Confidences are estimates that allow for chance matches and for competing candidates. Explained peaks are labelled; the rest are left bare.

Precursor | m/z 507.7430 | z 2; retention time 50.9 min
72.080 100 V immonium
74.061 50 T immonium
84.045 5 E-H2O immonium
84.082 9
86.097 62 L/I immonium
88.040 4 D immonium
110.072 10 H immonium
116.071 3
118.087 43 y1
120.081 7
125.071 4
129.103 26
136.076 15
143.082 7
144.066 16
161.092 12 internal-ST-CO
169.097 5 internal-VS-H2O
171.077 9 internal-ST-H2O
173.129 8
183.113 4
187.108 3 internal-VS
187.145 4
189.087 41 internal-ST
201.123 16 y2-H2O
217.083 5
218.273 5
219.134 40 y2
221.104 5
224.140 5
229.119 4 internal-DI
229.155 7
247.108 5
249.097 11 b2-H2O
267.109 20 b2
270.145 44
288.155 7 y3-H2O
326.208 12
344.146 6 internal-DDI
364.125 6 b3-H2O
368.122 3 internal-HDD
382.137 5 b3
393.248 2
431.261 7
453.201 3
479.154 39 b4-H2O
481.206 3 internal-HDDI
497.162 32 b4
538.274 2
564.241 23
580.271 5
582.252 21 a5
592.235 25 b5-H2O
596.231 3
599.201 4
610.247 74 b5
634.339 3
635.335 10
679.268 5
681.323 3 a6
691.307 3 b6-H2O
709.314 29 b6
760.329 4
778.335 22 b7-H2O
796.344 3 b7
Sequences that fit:
- EHDDIVSTV (confidence 99%)
PTMs: none
Chemical formula: C42H67N11O18
Calculated monoisotopic mass: 1013.4666 Da
Mass error: +4.8 ppm
Cleavages seen: 7 of 8
Protein: Methylosome protein WDR77 (WDR77, Q9BQA1)
Protein positions: 123-131
Species: Homo sapiens
Neutral mass: 1013.471 Da
Order not shown by the fragments: E1-H2

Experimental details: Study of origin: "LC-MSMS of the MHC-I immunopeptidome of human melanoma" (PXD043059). The sample derives from Homo sapiens. Sample details: extract: MHC class I immunoprecipitated peptides. No protease was used to prepare these peptides. Instrument | orbitrap.